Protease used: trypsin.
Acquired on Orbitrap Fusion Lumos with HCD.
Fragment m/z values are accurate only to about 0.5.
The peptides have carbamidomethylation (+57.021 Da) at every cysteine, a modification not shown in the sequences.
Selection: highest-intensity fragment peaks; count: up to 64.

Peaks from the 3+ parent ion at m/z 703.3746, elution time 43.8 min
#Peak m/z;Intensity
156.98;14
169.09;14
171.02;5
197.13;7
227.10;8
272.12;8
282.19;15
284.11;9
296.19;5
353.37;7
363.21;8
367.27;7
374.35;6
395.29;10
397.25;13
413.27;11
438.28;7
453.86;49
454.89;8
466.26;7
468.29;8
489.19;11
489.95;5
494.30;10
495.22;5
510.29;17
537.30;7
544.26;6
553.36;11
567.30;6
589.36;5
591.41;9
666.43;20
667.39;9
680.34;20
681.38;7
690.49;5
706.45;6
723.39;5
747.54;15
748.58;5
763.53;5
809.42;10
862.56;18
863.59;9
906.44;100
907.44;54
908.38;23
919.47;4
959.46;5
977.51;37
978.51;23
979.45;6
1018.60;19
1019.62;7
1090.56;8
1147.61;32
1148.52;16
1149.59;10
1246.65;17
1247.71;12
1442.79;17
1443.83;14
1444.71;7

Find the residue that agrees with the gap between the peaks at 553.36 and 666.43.
A gap of 113.07 fits leucine or isoleucine (L/I), residue mass 113.08.

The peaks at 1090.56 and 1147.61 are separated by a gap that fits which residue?
That is a gap of 57.05, so it matches glycine (G) (residue mass 57.02).

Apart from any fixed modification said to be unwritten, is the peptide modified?
None to report.

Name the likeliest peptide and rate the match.
GVDPALLPVVGIAPEWMSEK
Est. probability: 99%

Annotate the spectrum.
[(272.12, "b3"), (363.21, "y3"), (453.86, "y7^2"), (489.19, "y8^2"), (494.30, "y4"), (510.29, "b11^2"), (553.36, "b6"), (666.43, "b7"), (667.39, "b7 isotope"), (680.34, "y5"), (681.38, "y5 isotope"), (763.53, "b8"), (809.42, "y6"), (862.56, "b9"), (863.59, "b9 isotope"), (906.44, "y7"), (907.44, "y7 isotope"), (959.46, "y8-18"), (977.51, "y8"), (978.51, "y8 isotope"), (1018.60, "b11"), (1019.62, "b11 isotope"), (1090.56, "y9"), (1147.61, "y10"), (1148.52, "y10 isotope"), (1246.65, "y11"), (1247.71, "y11 isotope"), (1442.79, "y13"), (1443.83, "y13 isotope")]

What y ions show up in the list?
y3, y4, y5, y6, y7, y8, y9, y10, y11 and y13.

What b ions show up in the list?
b3, b6, b7, b8, b9 and b11.